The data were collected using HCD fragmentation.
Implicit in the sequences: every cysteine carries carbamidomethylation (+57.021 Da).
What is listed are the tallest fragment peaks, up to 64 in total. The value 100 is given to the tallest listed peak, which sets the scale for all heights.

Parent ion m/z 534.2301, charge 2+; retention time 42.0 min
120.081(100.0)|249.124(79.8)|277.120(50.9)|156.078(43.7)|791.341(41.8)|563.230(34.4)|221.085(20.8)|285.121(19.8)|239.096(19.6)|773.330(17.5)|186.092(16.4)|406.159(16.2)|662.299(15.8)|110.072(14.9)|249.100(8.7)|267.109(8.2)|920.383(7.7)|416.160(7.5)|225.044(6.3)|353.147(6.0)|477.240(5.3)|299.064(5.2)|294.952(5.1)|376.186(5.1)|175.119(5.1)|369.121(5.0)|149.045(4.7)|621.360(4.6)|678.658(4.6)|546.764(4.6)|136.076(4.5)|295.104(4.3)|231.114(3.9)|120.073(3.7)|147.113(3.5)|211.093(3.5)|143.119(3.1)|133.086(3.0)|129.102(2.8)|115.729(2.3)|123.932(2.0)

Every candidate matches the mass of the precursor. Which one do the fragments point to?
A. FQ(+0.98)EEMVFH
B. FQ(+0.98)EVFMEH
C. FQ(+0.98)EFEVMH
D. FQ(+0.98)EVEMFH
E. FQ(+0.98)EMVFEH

B = FQ(+0.98)EVFMEH.

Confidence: 0.99
Annotated peaks:
156.078 y1
285.121 y2
416.160 y3
563.230 y4
662.299 y5
791.341 y6
920.383 y7
277.120 b2
406.159 b3
267.109 y2-H2O
773.330 y6-H2O
249.124 a2
376.186 int. EVF
110.072 immonium H
120.081 immonium F